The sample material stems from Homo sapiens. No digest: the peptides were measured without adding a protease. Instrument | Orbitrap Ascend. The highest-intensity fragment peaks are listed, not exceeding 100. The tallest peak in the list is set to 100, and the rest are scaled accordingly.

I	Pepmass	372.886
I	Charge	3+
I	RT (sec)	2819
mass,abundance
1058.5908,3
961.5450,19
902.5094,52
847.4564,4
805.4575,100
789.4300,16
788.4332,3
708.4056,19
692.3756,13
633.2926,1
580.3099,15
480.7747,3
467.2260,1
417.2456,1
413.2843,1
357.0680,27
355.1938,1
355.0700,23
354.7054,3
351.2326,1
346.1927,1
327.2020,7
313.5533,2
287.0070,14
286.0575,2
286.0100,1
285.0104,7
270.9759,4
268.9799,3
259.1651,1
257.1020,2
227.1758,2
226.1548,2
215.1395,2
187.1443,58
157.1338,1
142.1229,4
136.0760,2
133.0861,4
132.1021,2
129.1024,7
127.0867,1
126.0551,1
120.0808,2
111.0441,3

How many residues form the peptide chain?
It has 9 residues.

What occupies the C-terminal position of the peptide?
Leucine or isoleucine, symbol L/I.

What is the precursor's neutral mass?
Taking the proton mass 1.00728 off the m/z and then multiplying by 3 gives 1115.636 Da.

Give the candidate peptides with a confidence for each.
TIPPKYREL, 99%

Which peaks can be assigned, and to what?
132.10 (y1); 417.25 (y3); 580.31 (y4); 708.41 (y5); 354.71 (y5²⁺); 805.46 (y6); 902.51 (y7); 215.14 (b2); 346.19 (y5-NH3²⁺); 788.43 (y6-NH3); 187.14 (a2); 226.15 (internal-PK); 136.08 (imm Y)

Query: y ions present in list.
y1, y3, y4, y5, y6 and y7.

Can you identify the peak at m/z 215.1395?
You are looking at b2 at m/z 215.1395, which corresponds to the first 2 residues (TI), charge 1+.